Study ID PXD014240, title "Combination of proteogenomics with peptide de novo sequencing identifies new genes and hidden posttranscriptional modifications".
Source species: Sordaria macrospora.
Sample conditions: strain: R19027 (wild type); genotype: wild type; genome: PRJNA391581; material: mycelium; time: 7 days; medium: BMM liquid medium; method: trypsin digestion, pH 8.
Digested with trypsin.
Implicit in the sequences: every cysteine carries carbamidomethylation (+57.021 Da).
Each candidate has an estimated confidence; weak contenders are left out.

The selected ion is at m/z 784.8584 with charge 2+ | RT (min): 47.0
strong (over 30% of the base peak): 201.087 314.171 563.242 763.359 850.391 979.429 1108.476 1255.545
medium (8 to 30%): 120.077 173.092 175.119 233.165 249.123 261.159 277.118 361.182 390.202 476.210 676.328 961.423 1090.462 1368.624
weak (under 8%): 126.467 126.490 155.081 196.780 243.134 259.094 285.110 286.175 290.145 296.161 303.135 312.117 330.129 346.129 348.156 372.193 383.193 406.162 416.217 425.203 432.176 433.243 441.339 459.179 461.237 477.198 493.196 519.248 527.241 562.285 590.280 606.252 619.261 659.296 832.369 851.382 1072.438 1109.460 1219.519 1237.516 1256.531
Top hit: AELFEESSLSDADR, probability 0.99
Molecular formula: C65H101N17O28
Monoisotopic mass: 1567.7002 Da
Precursor mass error: +1.3 ppm
Bond coverage: 12 of 13
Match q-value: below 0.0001
Taxon: Sordaria macrospora
Order not shown by the fragments: A1-E2
Labelled peaks: 173.09 a2, 175.12 y1, 201.09 b2, 233.17 int. LF-CO, 243.13 int. EL, 249.12 int. FE-CO, 259.09 int. EE, 261.16 int. LF, 277.12 int. FE, 286.18 a3, 290.15 y2, 296.16 b3-H2O, 314.17 b3, 361.18 y3, 372.19 int. ELF-H2O, 390.20 int. ELF, 406.16 int. FEE, 433.24 a4, 459.18 y4-NH3, 461.24 b4, 476.21 y4, 493.20 int. FEES, 519.25 int. ELFE, 562.29 a5, 563.24 y5, 590.28 b5, 659.30 y6-NH3, 676.33 y6, 763.36 y7, 850.39 y8, 961.42 y9-H2O, 979.43 y9, 1090.46 y10-H2O, 1108.48 y10, 1255.55 y11, 1368.62 y12